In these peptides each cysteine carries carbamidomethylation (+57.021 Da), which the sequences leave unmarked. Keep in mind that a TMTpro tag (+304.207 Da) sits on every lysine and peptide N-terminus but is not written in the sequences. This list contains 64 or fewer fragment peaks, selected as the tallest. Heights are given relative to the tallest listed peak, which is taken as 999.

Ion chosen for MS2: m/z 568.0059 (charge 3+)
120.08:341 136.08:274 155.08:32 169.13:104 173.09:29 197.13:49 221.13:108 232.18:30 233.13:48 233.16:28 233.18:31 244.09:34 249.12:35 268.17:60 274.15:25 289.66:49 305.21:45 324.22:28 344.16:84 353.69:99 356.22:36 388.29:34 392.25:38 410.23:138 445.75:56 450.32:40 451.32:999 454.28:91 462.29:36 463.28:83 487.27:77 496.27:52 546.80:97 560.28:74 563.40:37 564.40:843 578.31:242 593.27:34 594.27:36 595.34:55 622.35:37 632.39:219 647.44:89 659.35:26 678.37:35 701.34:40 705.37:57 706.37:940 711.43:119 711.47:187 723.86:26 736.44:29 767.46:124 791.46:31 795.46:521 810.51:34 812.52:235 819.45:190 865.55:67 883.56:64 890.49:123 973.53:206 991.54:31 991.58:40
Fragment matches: y1 (451.32) | y2 (564.40) | y3 (711.47) | y4 (812.52) | y5 (883.56) | b1 (392.25) | b2 (463.28) | b3 (578.31) | b4 (706.37) | b5 (819.45) | b6 (890.49) | b7 (991.54) | y5-H2O (865.55) | b7-H2O (973.53) | a4 (678.37) | a5 (791.46) | AT-H2O internal (155.08) | AT internal (173.09) | TF-CO internal (221.13) | DQ internal (244.09) | TF internal (249.12) | imm. F (120.08) | cleaved tag (305.21)
Best match: SADQLATFLK
Confidence: 99%
Mods: only the fixed ones
Theoretical neutral mass: 1700.9958 Da
Cleavages seen: 9 of 9
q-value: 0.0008
Protein: FRY like transcription coactivator (Fryl, F8VQ05)
Position in protein: 1781-1790
Observed mass: 1700.996 Da
Stretches of unproven order: none

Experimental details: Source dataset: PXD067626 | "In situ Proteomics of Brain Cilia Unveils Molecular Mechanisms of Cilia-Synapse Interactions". Species: Mus musculus. Experimental condition: extract: streptavidin-enriched biotinylated proteins; fraction: fraction 8. The protease used was trypsin. Fragmentation by HCD.